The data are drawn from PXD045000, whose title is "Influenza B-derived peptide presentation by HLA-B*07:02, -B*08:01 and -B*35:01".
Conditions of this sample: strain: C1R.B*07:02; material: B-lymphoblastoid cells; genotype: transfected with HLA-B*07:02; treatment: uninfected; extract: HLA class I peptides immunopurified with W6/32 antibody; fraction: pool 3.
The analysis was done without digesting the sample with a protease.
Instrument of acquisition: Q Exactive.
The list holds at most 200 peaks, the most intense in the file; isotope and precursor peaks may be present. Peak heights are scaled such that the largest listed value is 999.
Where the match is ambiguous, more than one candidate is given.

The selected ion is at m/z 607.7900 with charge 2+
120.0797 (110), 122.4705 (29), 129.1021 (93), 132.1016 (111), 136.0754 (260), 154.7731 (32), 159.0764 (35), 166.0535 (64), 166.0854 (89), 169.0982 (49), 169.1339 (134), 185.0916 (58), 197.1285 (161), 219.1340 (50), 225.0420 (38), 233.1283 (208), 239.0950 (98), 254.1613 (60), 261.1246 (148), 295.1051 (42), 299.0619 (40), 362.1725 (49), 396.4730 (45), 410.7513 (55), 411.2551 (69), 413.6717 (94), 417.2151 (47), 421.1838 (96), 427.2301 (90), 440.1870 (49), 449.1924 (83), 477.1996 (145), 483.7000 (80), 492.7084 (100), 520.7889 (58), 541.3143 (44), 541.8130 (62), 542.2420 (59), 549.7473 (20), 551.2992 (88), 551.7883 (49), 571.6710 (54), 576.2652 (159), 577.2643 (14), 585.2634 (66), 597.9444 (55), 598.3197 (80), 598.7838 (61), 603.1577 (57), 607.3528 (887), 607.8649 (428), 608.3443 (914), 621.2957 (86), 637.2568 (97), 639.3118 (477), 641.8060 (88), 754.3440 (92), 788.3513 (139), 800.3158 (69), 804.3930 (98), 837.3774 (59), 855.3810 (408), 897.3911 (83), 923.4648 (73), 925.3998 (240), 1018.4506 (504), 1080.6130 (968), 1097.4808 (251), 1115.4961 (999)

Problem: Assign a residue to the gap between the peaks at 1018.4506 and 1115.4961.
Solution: The residue matching the gap of 97.0455 is proline (P), residue mass 97.0528.

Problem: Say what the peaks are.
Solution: 132.10 (y1 +L); 219.13 (y2 +S); 427.23 (y4 +HA); 639.31 (y6 +PD); 754.34 (y7 +D); 855.38 (y8 +T); 1018.45 (y9 +Y); 1115.50 (y10 +P); 197.13 (b2 +VP); 576.27 (b5 +YTD); 788.35 (b7 +PD); 925.40 (b8 +H); 542.24 (b10^2+ +AS); 621.30 (y6-18); 837.38 (y8-18); 1097.48 (y10-18); 169.13 (a2); 598.78 (prec-18^2+); 159.08 (int. AS); 233.13 (int. PY-28); 261.12 (int. PY); 362.17 (int. PYT); 421.18 (int. PDHA); 477.20 (int. PYTD); 136.08 (imm Y); 577.26 (b5 13C)

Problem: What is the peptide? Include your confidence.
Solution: VPYTDPDHASL
Conf.: 99%